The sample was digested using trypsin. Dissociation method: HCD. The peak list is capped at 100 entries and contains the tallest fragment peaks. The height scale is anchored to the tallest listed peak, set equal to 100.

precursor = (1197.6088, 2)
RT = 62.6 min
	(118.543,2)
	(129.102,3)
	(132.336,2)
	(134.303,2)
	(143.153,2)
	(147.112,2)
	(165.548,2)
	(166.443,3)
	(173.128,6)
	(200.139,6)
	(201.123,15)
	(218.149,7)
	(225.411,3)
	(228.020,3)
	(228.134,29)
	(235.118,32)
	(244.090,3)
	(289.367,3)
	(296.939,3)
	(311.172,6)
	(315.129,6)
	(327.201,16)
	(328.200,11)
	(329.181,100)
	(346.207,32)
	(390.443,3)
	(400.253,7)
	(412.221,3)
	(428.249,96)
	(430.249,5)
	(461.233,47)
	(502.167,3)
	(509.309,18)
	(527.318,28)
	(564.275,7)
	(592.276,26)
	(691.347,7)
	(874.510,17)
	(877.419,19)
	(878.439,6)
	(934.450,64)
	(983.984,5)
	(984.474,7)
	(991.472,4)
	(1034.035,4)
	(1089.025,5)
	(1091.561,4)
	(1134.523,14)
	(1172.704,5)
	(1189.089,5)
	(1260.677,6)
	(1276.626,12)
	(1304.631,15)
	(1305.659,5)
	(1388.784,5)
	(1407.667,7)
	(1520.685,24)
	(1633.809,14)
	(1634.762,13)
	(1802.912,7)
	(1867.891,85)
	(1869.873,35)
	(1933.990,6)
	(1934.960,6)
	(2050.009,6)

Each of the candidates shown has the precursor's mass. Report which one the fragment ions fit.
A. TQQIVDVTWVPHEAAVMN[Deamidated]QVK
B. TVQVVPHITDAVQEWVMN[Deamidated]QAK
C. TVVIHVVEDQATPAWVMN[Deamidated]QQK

Selected: B, TVQVVPHITDAVQEWVMN[Deamidated]QAK.

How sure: 0.98
Matched peaks: 329.181 b3, 428.249 b4, 1867.891 y16, 934.450 y16^2, 461.233 y4, 235.118 int PH, 346.207 y3, 228.134 int VQ, 527.318 b5, 592.276 y5, 1520.685 y13, 877.419 y7, 509.309 b5-H2O, 874.510 b8, 327.201 int VQV, 201.123 b2, 1304.631 y11, 1134.523 y9, 400.253 a4, 691.347 y6, 218.149 y2, 564.275 int PHITD, 315.129 int N[Deamidated]QA, 311.172 b3-H2O, 1933.990 b17, 200.139 y2-H2O, 1260.677 b12, 173.128 a2, 983.984 y17^2, 1189.089 precursor-NH3^2, 1089.025 b19^2, 244.090 int N[Deamidated]Q, 129.102 y1-H2O, 147.112 y1